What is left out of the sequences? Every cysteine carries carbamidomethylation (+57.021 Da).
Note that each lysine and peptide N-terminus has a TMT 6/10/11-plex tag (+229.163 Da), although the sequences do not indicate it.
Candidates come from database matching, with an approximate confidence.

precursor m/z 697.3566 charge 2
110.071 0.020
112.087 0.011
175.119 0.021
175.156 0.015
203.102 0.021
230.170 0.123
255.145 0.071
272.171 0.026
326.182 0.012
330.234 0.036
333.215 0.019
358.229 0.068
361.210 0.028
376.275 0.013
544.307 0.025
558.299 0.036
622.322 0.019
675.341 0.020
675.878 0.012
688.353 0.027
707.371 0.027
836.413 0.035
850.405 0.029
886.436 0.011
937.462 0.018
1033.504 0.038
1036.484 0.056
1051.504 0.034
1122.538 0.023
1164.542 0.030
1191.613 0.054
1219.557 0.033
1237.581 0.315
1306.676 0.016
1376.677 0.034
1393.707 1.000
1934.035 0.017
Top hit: QWYETNAPR (99%)
Mods: only the fixed ones
Explained intensity: 70%
Backbone bonds with an ion: 8 of 8
From protein: Keratin, type I cytoskeletal 20 (KRT20, P35900)
Measured neutral mass: 1392.699 Da
Fragment matches: 175.119 = y_1+ | 272.171 = y_2+ | 558.299 = y_5+ | 850.405 = y_7+ | 1036.484 = y_8+ | 358.229 = b_1+ | 544.307 = b_2+ | 707.371 = b_3+ | 836.413 = b_4+ | 937.462 = b_5+ | 1051.504 = b_6+ | 1122.538 = b_7+ | 255.145 = y_2-NH3+ | 326.182 = y_3-NH3+ | 330.234 = a_1+ | 688.353 = parent-H2O++ | 1393.707 = parent+ | 112.087 = R-NH3 immonium | 230.170 = cleaved tag

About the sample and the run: The sample was prepared from Homo sapiens. The sample: material: esophageal biopsy; multiplexed: Barrett's esophagus, paired adjacent normal and non-Barrett's control biopsies. Proteolytic enzyme: trypsin. Data acquired on Q Exactive HF-X. Processing: isotope clusters collapsed and converted to charge 1; other peaks left as measured.